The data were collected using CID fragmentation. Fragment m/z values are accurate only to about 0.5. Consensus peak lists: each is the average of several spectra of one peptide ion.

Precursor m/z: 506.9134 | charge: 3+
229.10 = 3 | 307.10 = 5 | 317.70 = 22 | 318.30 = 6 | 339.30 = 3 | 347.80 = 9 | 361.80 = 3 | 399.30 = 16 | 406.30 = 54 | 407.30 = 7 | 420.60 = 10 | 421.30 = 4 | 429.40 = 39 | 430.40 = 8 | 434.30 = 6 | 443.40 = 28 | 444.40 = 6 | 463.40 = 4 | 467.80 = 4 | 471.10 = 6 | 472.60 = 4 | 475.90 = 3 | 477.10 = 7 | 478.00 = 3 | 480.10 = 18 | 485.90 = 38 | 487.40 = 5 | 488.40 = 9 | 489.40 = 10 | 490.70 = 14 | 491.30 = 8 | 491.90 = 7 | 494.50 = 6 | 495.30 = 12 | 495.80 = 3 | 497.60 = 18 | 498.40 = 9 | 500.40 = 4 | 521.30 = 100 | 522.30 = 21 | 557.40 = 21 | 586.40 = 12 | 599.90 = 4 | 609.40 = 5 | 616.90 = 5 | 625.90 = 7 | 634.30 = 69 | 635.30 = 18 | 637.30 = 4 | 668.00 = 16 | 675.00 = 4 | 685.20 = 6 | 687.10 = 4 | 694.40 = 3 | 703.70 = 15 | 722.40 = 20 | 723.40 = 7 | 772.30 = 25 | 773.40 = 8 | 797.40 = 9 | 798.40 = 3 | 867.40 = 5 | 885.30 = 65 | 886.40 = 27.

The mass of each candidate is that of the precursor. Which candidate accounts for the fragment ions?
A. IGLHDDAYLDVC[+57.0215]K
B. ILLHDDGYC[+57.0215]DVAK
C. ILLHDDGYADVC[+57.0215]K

A
Matching b and y ions: 18 for A, 6 for B and 7 for C.

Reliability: near certain, 99%
Fragment annotation:
521.30 → y4+
634.30 → y5+
406.30 → y3+
443.40 → b8++
522.30 → y4+ M+1
557.40 → b10++
722.40 → b7+
635.30 → y5+ M+1
399.30 → y6++
703.70 → y12++
797.40 → y6+
723.40 → b7+ M+1
407.30 → y3+ M+1
307.10 → y2+
867.40 → b8-H2O+
675.00 → y11++
421.30 → b4+
798.40 → y6+ M+1
361.80 → b7++